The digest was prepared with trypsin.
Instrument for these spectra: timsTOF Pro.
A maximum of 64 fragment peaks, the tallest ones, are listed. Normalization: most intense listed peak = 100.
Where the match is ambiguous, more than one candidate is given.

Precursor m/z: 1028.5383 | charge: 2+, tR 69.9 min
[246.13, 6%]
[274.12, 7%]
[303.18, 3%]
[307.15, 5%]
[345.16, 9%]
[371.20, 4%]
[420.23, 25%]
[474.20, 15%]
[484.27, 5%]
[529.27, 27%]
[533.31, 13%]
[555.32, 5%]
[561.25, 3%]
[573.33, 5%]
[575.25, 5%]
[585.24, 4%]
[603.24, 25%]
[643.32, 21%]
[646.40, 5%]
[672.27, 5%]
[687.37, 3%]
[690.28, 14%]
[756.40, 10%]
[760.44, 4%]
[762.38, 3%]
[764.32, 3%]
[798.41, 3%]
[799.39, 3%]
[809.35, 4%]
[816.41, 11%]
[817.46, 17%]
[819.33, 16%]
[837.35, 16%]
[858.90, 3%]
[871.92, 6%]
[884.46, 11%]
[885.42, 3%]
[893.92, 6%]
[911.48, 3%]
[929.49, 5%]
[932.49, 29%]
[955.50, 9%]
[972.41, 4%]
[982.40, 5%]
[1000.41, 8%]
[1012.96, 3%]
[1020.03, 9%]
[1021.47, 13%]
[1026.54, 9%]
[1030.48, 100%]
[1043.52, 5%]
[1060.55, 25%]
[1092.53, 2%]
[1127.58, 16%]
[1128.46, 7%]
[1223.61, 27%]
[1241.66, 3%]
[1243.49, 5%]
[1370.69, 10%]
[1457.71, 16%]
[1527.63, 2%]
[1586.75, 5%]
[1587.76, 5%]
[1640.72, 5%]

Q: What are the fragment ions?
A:
303.18 → y2
529.27 → y4
643.32 → y5
756.40 → y6
884.46 → y7
955.50 → y8
1026.54 → y9
1127.58 → y10
573.33 → b6
687.37 → b7
816.41 → b8
929.49 → b9
371.20 → b4-H2O
484.27 → b5-H2O
555.32 → b6-H2O
798.41 → b8-H2O
799.39 → b8-NH3
911.48 → b9-H2O
1020.03 → precursor-NH3²⁺

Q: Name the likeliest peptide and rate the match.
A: SISTLANEITAAQLNPEQR
Est. probability: 0.99

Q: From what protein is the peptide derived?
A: TBCC domain-containing protein 1 (BJG266_LOCUS13561, A0A813RG08, Adineta steineri), residues 500 to 518.